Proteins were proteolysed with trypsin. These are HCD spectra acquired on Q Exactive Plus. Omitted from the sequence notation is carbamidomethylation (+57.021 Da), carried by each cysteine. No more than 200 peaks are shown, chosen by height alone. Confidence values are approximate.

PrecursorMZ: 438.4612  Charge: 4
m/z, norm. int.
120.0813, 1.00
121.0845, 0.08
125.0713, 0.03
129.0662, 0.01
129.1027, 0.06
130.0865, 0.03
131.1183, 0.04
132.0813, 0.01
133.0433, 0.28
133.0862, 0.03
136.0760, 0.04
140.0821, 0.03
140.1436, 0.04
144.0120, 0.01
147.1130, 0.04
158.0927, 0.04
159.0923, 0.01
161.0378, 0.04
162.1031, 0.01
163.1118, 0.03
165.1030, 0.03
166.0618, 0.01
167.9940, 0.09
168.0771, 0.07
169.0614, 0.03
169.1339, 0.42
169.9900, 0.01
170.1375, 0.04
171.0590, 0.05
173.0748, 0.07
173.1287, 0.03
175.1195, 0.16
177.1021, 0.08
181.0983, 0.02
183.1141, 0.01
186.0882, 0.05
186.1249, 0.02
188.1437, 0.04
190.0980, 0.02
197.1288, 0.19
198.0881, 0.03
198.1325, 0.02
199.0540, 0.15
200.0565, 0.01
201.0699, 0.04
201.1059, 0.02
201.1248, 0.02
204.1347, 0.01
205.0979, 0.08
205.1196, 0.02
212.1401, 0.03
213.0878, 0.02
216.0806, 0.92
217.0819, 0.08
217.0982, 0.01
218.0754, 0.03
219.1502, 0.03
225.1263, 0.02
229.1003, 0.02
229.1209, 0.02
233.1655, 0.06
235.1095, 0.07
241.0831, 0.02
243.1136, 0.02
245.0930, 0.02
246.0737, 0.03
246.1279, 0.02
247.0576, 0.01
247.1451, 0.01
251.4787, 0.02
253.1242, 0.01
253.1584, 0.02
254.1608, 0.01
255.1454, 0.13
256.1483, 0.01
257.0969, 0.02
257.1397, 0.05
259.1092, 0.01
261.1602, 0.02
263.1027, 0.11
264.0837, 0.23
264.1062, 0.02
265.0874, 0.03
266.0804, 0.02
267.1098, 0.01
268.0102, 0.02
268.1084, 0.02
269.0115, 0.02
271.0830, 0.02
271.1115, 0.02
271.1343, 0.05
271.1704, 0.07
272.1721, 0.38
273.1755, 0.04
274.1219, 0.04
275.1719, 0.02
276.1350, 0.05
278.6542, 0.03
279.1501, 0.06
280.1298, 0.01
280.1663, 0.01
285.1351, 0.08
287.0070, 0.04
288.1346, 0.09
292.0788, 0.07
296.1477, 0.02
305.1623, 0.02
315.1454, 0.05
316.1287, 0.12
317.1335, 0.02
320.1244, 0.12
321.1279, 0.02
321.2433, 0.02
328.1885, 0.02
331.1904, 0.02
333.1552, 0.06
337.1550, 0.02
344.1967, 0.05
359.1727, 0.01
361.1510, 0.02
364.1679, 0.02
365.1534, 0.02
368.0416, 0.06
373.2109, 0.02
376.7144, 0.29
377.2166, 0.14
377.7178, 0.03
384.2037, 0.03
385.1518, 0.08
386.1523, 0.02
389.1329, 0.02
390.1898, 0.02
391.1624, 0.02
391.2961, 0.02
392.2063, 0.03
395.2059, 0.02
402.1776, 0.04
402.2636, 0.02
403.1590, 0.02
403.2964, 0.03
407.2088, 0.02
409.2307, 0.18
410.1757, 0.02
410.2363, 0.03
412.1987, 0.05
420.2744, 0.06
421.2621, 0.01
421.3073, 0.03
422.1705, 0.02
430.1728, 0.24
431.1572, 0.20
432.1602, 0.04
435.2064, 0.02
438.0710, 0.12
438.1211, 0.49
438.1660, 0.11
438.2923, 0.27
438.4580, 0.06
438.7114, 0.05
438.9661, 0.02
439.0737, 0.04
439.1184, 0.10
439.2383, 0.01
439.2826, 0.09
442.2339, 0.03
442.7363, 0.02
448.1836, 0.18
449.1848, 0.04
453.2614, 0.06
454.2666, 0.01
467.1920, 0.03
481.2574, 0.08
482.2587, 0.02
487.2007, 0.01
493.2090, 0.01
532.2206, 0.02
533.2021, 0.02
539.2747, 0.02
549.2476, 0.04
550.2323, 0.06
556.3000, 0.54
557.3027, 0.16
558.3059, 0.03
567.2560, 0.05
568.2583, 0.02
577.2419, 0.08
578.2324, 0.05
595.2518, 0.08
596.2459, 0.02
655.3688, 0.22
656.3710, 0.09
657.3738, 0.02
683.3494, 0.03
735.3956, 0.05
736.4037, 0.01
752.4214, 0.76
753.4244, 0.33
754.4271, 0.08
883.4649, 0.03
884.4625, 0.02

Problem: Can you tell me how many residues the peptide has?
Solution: 14 residues long.

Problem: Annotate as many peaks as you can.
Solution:
120.0813 → imm(F)
752.4214 → y6
556.3000 → y4
169.1339 → PV-CO internal
272.1721 → y2
753.4244 → y6 isotope
376.7144 → y6++
133.0433 → imm(C(cam))
430.1728 → b4-H2O
264.0837 → CM-CO internal
655.3688 → y5
431.1572 → b4-NH3
197.1288 → PV internal
409.2307 → y3
448.1836 → b4
557.3027 → y4 isotope
175.1195 → y1
377.2166 → y6++ isotope
255.1454 → y2-NH3
316.1287 → b3-NH3
320.1244 → GFD internal
263.1027 → FD internal
656.3710 → y5 isotope
177.1021 → GF-CO internal
121.0845 → imm(F) isotope
754.4271 → y6 2nd isotope
481.2574 → PVFH internal
285.1351 → FH internal
595.2518 → b5
577.2419 → b5-H2O
205.0979 → GF internal
235.1095 → FD-CO internal
292.0788 → CM internal
168.0771 → b2-H2O
438.4580 → parent++++
333.1552 → b3
233.1655 → FL-CO internal
257.1397 → FH-CO internal
735.3956 → y6-NH3
567.2560 → a5
438.7114 → parent++++ isotope
186.0882 → b2
315.1454 → b3-H2O
344.1967 → PVF internal
432.1602 → b4-NH3 isotope
170.1375 → PV-CO internal isotope
273.1755 → y2 isotope
158.0927 → a2
274.1219 → LC internal
449.1848 → b4 isotope
384.2037 → VFH internal
392.2063 → y3-NH3
410.2363 → y3 isotope
467.1920 → GFDF internal
377.7178 → y6++ 2nd isotope
883.4649 → y7
265.0874 → CM-CO internal isotope
442.2339 → y7++
558.3059 → y4 2nd isotope
169.0614 → b2-NH3
219.1502 → VF-CO internal
278.6542 → y4++
205.1196 → y3++
198.1325 → PV internal isotope
328.1885 → y5++
321.1279 → GFD internal isotope
389.1329 → CMP internal
657.3738 → y5 2nd isotope
317.1335 → b3-NH3 isotope
201.1059 → MP-CO internal
539.2747 → y4-NH3
482.2587 → PVFH internal isotope
568.2583 → a5 isotope
305.1623 → a3
438.9661 → parent++++ 2nd isotope
251.4787 → y6+++
246.1279 → LC-CO internal
264.1062 → FD internal isotope
442.7363 → y7++ isotope
884.4625 → y7 isotope
261.1602 → FL internal
229.1003 → MP internal
247.1451 → VF internal
254.1608 → y2-H2O
736.4037 → y6-NH3 isotope
256.1483 → y2-NH3 isotope

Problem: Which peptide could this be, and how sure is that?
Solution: QGFDFLCMPVFHPR 99%

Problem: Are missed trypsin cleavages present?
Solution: None.

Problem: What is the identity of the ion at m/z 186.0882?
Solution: The ion b2 gives the peak at m/z 186.0882; it corresponds to the first 2 residues (QG), charge 1+.